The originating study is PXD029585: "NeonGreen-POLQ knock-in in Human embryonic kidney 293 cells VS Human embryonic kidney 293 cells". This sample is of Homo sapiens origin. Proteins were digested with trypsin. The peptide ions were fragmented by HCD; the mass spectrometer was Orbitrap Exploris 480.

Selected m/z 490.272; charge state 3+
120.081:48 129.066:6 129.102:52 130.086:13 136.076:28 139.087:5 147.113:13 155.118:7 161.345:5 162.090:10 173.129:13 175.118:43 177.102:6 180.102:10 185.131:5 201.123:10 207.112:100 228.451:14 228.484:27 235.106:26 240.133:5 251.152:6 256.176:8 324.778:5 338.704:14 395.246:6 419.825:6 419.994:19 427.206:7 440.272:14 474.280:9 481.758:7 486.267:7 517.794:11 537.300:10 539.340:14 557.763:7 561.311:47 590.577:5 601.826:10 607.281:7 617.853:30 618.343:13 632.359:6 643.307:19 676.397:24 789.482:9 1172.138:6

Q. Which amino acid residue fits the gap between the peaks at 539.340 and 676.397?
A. The peaks are 137.057 apart, matching histidine (H) with residue mass 137.059.

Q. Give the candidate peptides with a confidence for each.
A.
1. SFLSSSALHVHKR (99%)

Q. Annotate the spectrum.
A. 120.081 imm(F) | 173.129 int. LS-CO | 175.118 y1 | 201.123 int. LS | 207.112 a2 | 235.106 b2 | 338.704 y5 2+ | 395.246 y6 2+ | 440.272 y3 | 474.280 y8 2+ | 517.794 y9 2+ | 539.340 y4 | 561.311 y10 2+ | 617.853 y11 2+ | 676.397 y5 | 789.482 y6

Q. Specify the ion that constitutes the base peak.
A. m/z: 207.112 | Ion: a2 | Description: the first 2 residues (SF), charge 1+, minus CO

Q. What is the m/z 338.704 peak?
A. At m/z 338.704 the ion is y5 2+, which denotes the last 5 residues (HVHKR), charge 2+.

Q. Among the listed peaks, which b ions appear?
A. b2.